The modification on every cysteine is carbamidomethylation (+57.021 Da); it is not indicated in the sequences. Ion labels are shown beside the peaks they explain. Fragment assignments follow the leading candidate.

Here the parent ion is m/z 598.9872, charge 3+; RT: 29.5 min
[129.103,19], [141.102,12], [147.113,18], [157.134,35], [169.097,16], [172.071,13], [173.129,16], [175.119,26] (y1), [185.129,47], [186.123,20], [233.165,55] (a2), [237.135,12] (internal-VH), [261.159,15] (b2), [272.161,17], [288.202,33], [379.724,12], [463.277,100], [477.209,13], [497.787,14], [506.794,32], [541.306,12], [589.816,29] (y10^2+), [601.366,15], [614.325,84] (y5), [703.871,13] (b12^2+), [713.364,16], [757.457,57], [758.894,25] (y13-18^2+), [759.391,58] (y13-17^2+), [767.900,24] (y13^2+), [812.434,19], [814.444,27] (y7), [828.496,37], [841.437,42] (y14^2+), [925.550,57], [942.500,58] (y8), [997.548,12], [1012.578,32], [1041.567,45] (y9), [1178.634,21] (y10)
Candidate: IFQEVHVQSLPQVDR
Assignment confidence: very high
PTMs: none
Monoisotopic mass: 1793.9424 Da
Error: -1.5 ppm
Matched intensity: 44%
Protein's organism: Homo sapiens
Measured neutral mass: 1793.940 Da

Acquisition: Species of origin: Homo sapiens. Recorded for this sample: run type: fraction series; strain: Hep3B; material: cells; health: hepatocellular carcinoma; method: Q Exactive, data-dependent LC-MS/MS; fraction: fraction 10. Ions fragmented via HCD.